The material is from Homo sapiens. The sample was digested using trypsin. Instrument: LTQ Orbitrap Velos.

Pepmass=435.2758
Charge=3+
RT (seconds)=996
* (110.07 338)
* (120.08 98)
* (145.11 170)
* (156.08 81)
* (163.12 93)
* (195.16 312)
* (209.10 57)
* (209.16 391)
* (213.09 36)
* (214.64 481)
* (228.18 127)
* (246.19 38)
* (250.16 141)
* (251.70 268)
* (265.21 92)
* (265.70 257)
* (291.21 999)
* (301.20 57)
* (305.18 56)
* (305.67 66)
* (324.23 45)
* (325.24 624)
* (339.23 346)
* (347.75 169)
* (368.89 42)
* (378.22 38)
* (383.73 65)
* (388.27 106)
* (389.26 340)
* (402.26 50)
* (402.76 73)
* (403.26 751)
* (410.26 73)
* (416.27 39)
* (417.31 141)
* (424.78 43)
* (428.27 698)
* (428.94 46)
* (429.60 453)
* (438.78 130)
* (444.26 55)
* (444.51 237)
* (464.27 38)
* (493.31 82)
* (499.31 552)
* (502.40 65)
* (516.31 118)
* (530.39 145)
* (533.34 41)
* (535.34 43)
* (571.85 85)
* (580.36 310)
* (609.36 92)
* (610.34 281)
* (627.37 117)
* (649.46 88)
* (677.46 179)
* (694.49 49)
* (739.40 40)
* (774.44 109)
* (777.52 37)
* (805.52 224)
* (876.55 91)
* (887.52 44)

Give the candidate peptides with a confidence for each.
* [iTRAQ4plex]-K[iTRAQ4plex]IFQAHK[iTRAQ4plex] (fairly confident)

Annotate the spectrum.
- y1, 291.21
- b4²⁺, 403.26
- y2, 428.27
- y3, 499.31
- y2²⁺, 214.64
- precursor-NH3³⁺, 429.60
- b1²⁺, 209.16
- b3²⁺, 339.23
- immonium H, 110.07
- y4-NH3, 610.34
- b2²⁺, 265.70
- b4, 805.52
- b3, 677.46
- cleaved tag, 145.11
- b2, 530.39
- b1, 417.31
- y3²⁺, 250.16
- b5²⁺, 438.78
- y4, 627.37
- y5, 774.44
- immonium F, 120.08
- y4-H2O, 609.36
- b5, 876.55
- a3, 649.46
- y2-H2O, 410.26
- y4-NH3²⁺, 305.67
- a2, 502.40
- int AH, 209.10
- y6²⁺, 444.26
- y6, 887.52
- a4, 777.52